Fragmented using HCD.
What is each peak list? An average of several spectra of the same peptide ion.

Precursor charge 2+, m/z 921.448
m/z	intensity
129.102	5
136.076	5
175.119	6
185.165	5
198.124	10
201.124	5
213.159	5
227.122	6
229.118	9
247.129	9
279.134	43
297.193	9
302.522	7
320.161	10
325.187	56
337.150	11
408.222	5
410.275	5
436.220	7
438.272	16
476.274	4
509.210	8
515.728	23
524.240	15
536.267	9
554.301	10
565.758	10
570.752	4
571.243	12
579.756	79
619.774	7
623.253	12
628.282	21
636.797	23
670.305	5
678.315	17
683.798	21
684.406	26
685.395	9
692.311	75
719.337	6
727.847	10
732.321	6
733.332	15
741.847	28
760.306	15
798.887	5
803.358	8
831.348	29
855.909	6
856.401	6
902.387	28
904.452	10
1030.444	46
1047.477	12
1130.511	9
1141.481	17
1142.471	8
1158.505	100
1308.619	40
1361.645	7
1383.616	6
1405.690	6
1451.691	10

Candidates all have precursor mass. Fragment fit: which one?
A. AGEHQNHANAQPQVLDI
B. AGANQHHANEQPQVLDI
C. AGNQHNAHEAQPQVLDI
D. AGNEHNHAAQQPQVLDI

The peptide is AGNEHNHAAQQPQVLDI (D).

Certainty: 99%
Ion assignments: y2 +DI at 247.129 | b5 at 509.210 | b6 +N at 623.253 | b7 +H at 760.306 | b8 +A at 831.348 | b9 +A at 902.387 | b10 +Q at 1030.444 | b10++ at 515.728 | b11 +Q at 1158.505 | b11++ at 579.756 | b12++ +P at 628.282 | b13 +Q at 1383.616 | b13++ at 692.311 | b14++ +V at 741.847 | b16++ +LD at 855.909 | y2-H2O at 229.118 | b11-NH3 at 1141.481 | b11-H2O++ at 570.752 | b11-NH3++ at 571.243 | b12-NH3++ at 619.774 | b13-NH3++ at 683.798 | b14-NH3++ at 733.332 | a7 at 732.321 | a8 at 803.358 | a11 at 1130.511 | int. VL-CO at 185.165 | int. VL at 213.159 | int. PQV at 325.187 | int. PQVL at 438.272 | b16++ M+1 at 856.401 | b11-NH3 M+1 at 1142.471